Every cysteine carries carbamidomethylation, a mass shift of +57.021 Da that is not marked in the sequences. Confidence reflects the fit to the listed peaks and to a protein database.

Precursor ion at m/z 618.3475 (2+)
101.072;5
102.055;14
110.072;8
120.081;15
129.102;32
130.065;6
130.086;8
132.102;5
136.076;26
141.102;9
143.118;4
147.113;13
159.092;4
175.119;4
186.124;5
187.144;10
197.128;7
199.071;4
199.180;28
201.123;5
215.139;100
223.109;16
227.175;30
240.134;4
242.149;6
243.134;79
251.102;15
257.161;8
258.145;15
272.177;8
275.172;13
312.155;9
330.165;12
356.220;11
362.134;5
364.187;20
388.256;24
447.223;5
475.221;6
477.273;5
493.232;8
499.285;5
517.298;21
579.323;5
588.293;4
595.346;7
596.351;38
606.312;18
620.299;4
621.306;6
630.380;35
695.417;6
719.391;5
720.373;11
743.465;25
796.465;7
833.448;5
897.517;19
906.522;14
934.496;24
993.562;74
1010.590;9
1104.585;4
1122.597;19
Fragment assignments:
147.113	y1
275.172	y2
388.256	y3
517.298	y4
630.380	y5
743.465	y6
906.522	y7
993.562	y8
1122.597	y9
243.134	b2
330.165	b3
493.232	b4
606.312	b5
719.391	b6
129.102	y1-H2O
130.086	y1-NH3
257.161	y2-H2O
258.145	y2-NH3
499.285	y4-H2O
1104.585	y9-H2O
312.155	b3-H2O
475.221	b4-H2O
215.139	a2
199.180	int. II-CO
223.109	int. SY-CO
227.175	int. II
242.149	int. LQ
251.102	int. SY
356.220	int. IIE
364.187	int. SYI
477.273	int. SYII
101.072	immonium Q
102.055	immonium E
136.076	immonium Y
Peptide: IESYIIELQK
Confidence: 99%
Formula: C57H94N12O18
Backbone bonds with an ion: 9 of 9
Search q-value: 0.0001
Neutral mass: 1234.680 Da

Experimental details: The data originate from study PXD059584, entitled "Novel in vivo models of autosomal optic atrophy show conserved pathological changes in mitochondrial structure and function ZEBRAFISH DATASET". The material is from Danio rerio. Sample details: material: larval heads. Proteins were digested with trypsin. The mass spectrometer used for acquisition was Q Exactive. Fragment peaks have been charge-reduced to 1+ wherever their charge could be determined.